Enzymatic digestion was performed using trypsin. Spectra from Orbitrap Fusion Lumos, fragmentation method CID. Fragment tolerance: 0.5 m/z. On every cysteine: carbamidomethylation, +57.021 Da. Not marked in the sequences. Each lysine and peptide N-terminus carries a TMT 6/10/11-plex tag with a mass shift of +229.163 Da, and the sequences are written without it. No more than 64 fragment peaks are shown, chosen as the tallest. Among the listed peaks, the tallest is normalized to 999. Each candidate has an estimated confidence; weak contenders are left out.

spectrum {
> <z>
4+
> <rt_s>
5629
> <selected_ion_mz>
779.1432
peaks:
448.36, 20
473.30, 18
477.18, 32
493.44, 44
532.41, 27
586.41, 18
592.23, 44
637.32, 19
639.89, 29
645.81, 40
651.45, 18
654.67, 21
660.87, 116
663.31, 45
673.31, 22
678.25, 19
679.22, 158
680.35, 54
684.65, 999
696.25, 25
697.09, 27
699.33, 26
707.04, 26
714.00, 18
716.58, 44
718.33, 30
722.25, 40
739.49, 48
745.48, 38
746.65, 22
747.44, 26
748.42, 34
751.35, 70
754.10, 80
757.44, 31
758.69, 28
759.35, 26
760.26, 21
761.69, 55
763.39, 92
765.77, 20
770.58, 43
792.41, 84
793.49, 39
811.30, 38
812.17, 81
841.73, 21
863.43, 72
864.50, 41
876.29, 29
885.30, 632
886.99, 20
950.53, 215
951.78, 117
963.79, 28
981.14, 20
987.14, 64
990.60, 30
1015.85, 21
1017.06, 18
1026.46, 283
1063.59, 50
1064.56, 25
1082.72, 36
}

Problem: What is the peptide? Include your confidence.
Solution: VADALTNAVAHVDDM(ox)PNALSALSDLHAH
P(correct): 0.95

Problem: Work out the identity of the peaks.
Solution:
mz,ion
477.18,y4
592.23,y5
679.22,y6
792.41,y7
863.43,y8
950.53,y9
1063.59,y10
699.33,b5
885.30,b15^2
1026.46,b18^2
680.35,y6 13C
793.49,y7 13C
864.50,y8 13C
1064.56,y10 13C

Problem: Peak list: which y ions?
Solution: y4, y5, y6, y7, y8, y9 and y10.

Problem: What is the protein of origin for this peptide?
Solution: Hemoglobin subunit alpha (HBA1, P69905), residues 63 to 90.